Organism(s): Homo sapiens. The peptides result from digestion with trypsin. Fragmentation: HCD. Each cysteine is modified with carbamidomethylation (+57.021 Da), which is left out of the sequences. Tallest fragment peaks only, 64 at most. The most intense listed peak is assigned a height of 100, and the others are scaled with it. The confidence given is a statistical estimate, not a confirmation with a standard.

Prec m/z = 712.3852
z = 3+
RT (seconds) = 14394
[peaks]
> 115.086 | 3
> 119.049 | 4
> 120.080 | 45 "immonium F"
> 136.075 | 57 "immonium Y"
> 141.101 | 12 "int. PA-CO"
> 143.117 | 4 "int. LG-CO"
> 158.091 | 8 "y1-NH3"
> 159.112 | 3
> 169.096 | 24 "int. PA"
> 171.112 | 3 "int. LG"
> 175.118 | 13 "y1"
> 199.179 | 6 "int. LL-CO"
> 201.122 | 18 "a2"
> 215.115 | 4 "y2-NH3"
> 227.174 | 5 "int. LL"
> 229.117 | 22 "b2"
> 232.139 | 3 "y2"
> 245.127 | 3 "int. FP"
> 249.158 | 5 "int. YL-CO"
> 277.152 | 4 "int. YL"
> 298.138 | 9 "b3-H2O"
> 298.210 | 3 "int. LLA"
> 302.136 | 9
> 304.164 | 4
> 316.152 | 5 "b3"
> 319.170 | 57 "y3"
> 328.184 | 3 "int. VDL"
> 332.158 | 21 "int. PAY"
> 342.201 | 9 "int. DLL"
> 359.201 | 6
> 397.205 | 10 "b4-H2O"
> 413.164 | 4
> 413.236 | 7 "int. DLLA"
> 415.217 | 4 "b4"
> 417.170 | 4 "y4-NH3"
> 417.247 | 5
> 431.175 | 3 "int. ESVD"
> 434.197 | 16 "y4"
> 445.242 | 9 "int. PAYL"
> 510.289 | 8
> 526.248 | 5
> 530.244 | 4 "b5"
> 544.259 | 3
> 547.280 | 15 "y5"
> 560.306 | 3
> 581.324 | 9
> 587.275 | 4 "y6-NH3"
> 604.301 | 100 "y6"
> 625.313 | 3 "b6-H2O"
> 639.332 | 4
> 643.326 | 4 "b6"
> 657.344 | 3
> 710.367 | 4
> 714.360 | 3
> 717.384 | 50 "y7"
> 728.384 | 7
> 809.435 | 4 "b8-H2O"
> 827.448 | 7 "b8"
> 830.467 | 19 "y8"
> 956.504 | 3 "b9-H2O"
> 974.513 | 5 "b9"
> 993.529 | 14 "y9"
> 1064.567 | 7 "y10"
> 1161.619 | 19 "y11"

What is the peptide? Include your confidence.
VESVDLLAFPAYLLGIDSGR
Match confidence: secure

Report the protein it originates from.
Unconventional myosin-If (MYO1F, O00160), residues 297 to 316.